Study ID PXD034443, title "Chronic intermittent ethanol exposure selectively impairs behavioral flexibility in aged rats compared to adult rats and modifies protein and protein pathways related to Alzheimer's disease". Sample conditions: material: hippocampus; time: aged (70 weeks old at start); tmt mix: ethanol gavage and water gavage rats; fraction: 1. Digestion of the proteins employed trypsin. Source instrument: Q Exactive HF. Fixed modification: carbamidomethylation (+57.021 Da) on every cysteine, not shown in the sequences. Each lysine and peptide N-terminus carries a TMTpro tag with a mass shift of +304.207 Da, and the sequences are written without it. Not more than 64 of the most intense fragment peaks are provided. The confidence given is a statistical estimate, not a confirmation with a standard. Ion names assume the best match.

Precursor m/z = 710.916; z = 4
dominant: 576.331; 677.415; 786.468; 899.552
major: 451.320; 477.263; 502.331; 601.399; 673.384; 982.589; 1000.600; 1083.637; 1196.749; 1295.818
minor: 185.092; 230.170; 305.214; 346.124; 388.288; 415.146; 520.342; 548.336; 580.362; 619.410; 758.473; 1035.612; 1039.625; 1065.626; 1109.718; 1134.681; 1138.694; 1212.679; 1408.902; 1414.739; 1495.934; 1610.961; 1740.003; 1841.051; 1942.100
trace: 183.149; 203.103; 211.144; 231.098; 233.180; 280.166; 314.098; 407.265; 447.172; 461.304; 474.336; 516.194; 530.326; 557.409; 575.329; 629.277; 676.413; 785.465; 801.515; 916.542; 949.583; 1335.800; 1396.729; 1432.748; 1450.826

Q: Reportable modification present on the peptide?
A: No reportable modification.

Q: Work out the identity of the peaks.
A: y1 at 451.320, y2 at 580.362, y3 at 677.415, y4 at 1109.718, y5 at 1196.749, y6 at 1295.818, y7 at 1408.902, y8 at 1495.934, y9 at 1610.961, y10 at 1740.003, y11 at 1841.051, y12 at 1942.100, b2 at 477.263, b3 at 576.331, b4 at 673.384, b5 at 786.468, b6 at 899.552, b7 at 1000.600, b11 at 1432.748, b7-18 at 982.589, b8-18 at 1083.637, b9-18 at 1212.679, b11-18 at 1414.739, a3 at 548.336, a5 at 758.473, int PI-28 at 183.149, int TT-18 at 185.092, int TT at 203.103, int PI at 211.144, int TE at 231.098, int TED at 346.124, int TTED at 447.172, int SK-18 at 502.331, int SK at 520.342, int VSK-18 at 601.399, int VSK at 619.410, intact tag at 305.214

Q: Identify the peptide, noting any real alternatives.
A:
1. GDVPILTTEDSIVSKPEK (prob. 99%)